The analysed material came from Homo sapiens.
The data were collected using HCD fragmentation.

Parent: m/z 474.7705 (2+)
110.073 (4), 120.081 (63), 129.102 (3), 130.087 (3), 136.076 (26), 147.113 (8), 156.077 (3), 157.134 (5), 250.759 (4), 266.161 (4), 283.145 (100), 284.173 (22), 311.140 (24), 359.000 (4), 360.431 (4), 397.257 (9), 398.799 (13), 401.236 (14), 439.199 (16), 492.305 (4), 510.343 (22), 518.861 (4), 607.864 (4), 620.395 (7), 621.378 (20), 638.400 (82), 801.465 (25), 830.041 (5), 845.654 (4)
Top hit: FYQLLHK
Probability: 0.99
Calculated mass: 947.5229 Da | Mass error: +3.7 ppm | Explained intensity: 88% | Organism: Homo sapiens | Residues whose order the peaks leave open: none
Assigned peaks: 283.145 -> a2; 638.400 -> y5; 120.081 -> F immonium; 136.076 -> Y immonium; 801.465 -> y6; 311.140 -> b2; 284.173 -> y2; 510.343 -> y4; 621.378 -> y5-17; 439.199 -> b3; 401.236 -> y6(2+); 397.257 -> y3; 147.113 -> y1; 110.073 -> H immonium; 266.161 -> y2-18; 130.087 -> y1-17; 129.102 -> y1-18